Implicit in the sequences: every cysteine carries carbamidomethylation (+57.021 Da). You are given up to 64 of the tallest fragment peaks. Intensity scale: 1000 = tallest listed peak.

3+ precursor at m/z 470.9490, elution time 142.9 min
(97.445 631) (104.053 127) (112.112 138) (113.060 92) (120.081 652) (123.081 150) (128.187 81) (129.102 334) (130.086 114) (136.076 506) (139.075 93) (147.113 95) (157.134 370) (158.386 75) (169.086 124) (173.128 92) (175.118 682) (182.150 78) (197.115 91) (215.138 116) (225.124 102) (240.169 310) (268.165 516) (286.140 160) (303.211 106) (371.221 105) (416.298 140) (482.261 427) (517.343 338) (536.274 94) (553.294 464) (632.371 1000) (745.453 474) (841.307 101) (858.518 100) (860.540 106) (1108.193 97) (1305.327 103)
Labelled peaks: a1 = 112.112, y1 = 175.118, internal TI = 215.138, a2 = 240.169, b2 = 268.165, internal VDA = 286.140, y2 = 303.211, y3 = 416.298, b4 = 482.261, y4 = 517.343, b5-NH3 = 536.274, b5 = 553.294, y5 = 632.371, y6 = 745.453
Likeliest peptide: [Delta:H(2)C(2)]-LQVDALIDTIKR, 0.90
Precursor mass error: +0.7 ppm | Explained intensity: 53% | Bond coverage: 9 of 11 | Source protein: Unconventional myosin-XVIIIa (Myo18a, Q9JMH9) | Position in protein: 1023-1034

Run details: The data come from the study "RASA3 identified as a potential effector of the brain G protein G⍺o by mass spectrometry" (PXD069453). The sample was obtained from Mus musculus. Sample conditions: material: whole brain lysate immunoprecipitate; treatment: anti-Gαo IP, GTPγS; dose: 100 µM nucleotide; extract: gel plug in-gel tryptic digest. Digestion protease: trypsin. Fragmentation was carried out by HCD, with Q Exactive Plus as the instrument.